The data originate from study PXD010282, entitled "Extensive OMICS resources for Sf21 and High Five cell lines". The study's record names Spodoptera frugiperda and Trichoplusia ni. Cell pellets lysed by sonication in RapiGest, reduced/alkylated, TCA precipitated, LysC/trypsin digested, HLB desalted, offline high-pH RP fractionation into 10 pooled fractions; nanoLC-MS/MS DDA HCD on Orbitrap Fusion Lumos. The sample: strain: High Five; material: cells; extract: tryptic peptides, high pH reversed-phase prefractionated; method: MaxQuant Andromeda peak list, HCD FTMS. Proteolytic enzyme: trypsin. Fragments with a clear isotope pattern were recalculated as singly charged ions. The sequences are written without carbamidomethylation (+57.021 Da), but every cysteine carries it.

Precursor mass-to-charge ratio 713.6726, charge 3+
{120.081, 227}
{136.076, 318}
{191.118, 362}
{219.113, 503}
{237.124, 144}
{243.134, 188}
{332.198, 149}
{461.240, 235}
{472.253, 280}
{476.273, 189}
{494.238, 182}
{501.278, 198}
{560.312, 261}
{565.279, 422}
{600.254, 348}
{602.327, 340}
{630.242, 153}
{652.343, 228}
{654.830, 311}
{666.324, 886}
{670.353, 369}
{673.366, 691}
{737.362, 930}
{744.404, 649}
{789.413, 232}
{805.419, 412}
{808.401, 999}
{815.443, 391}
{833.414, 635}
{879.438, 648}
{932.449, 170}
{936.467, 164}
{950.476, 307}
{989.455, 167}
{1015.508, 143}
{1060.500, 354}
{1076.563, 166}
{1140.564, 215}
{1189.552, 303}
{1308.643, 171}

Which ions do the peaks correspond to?
494.24 -> y(4), 565.28 -> y(5) +A, 666.32 -> y(6) +T, 737.36 -> y(7) +A, 808.40 -> y(8) +A, 879.44 -> y(9) +A, 950.48 -> y(10) +A, 219.11 -> b(2) +AF, 332.20 -> b(3) +I, 461.24 -> b(4) +E, 560.31 -> b(5) +V, 932.45 -> b(8) +NEE, 989.46 -> b(9) +G, 1060.50 -> b(10) +A, 1189.55 -> b(11) +E, 501.28 -> y(5)-CH4SO, 602.33 -> y(6)-CH4SO, 673.37 -> y(7)-CH4SO, 744.40 -> y(8)-CH4SO, 815.44 -> y(9)-CH4SO, 191.12 -> a(2), 243.13 -> int(IE), 120.08 -> Imm-F

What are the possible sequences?
AFIEVNEEGAEAAAATAM[Oxidation]ATR
Estimated confidence: 99%

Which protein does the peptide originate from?
Antichymotrypsin-2-like isoform X3 (LOC113492637, A0A7E5VCJ4, Trichoplusia ni), residues 357 to 377.

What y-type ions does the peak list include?
y4, y5, y6, y7, y8, y9 and y10.